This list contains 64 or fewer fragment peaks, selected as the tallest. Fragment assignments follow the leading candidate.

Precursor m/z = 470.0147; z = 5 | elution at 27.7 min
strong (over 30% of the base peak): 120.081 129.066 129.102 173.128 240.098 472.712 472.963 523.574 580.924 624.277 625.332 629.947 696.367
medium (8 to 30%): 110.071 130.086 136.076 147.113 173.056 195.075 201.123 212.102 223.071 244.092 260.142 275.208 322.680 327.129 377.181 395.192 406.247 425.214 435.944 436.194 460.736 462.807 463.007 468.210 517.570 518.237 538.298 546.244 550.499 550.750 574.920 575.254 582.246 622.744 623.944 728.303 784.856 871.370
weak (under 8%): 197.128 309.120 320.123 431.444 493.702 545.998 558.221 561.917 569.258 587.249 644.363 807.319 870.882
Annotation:
147.11 → y(1)
275.21 → y(2)
406.25 → y(3)
322.68 → y(5)(2+)
784.86 → y(12)(2+)
523.57 → y(12)(3+)
561.92 → y(13)(3+)
870.88 → y(14)(2+)
580.92 → y(14)(3+)
629.95 → y(15)(3+)
129.10 → y(1)-18
130.09 → y(1)-17
240.10 → b(2)-18
327.13 → b(3)-18
320.12 → internal FGD
110.07 → H immonium
120.08 → F immonium
Leading candidate: EQSIFGDHRDEEEETHMKK via the M+1 peak, 0.90
Calculated monoisotopic mass: 2344.0390 Da; Explained intensity: 35%; Bond coverage: 8 of 18; Precursor neutral mass: 2345.037 Da (M+1 peak)

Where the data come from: The sample originates from Homo sapiens. Cleavage enzyme: trypsin. Peptides were fragmented with HCD.